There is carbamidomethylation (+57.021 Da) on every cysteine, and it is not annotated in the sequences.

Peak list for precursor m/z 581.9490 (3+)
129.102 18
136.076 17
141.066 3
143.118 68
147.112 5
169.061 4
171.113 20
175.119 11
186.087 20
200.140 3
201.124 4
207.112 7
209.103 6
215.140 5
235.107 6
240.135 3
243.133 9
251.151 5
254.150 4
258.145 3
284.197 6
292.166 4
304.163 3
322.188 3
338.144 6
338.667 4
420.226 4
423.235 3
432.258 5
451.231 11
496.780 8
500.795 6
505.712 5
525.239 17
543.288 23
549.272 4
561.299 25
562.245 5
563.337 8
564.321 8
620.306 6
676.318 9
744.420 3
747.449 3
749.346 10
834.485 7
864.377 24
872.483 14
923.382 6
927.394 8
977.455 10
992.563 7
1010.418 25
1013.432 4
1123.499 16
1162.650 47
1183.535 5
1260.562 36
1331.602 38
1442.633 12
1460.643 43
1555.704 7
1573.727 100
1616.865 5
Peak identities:
175.119: y1 +R
304.163: y2 +E
432.258: y3 +K
561.299: y4 +E
676.318: y5 +D
338.667: y5²⁺
923.382: y7 +SC
1010.418: y8 +S
505.712: y8²⁺
1123.499: y9 +L
1260.562: y10 +H
1331.602: y11 +A
1460.643: y12 +E
1573.727: y13 +L
171.113: b2 +GI
284.197: b3 +L
1183.535: b11
543.288: y4-H2O
1442.633: y12-H2O
1555.704: y13-H2O
143.118: a2
201.124: int LS
209.103: int AH
215.140: int LE-CO
240.135: int EK-H2O
243.133: int LE
251.151: int HL
258.145: int EK
322.188: int AHL
338.144: int EAH
451.231: int LEAH
Ranked matches:
1. GILEAHLSSCDEKER (prob. 0.99)
Mods: only the fixed ones
Formula: C71H118N22O27S
Monoisotopic mass: 1742.8257 Da
Intensity explained: 63%
Backbone bonds with an ion: 12 of 14
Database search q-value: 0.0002
Neutral mass: 1742.825 Da
Order not shown by the fragments: G1-I2, S9-C10

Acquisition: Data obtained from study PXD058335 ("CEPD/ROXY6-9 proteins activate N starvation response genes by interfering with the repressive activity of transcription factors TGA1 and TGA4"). Species: Arabidopsis thaliana. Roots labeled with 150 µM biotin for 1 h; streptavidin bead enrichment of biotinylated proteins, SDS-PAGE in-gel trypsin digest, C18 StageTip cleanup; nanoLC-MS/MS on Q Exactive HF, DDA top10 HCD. Proteolysis: trypsin. The data come from Q Exactive HF. The peak lists were processed by MaxQuant, which moves fragments of known charge to their 1+ m/z.